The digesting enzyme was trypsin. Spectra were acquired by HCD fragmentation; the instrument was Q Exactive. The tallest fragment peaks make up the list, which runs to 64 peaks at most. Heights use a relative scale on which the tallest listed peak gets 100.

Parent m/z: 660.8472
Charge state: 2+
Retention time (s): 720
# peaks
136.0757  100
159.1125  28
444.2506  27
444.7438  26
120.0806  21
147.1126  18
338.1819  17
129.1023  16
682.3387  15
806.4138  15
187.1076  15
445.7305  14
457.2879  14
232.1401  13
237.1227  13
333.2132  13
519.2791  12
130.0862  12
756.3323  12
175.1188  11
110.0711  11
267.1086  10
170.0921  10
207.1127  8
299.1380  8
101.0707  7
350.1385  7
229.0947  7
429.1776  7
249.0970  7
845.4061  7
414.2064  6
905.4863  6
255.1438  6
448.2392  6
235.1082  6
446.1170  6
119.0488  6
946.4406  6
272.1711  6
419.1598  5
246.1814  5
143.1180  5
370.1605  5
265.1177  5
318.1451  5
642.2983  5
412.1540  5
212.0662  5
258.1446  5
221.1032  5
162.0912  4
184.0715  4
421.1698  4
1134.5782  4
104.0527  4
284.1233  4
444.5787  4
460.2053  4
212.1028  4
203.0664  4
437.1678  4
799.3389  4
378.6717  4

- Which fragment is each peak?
  - 159.11: a2
- 120.08: imm F
- 806.41: y7
- 187.11: b2
- 457.29: y4
- 175.12: y1
- 905.49: y8
- 255.14: y2-NH3
- 272.17: y2
- 258.14: b3

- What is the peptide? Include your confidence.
  SVAGTVFSDGKPR
ID confidence: firm, 99%

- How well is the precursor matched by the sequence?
  The error is -2.7 ppm relative to the theoretical m/z of 660.8490.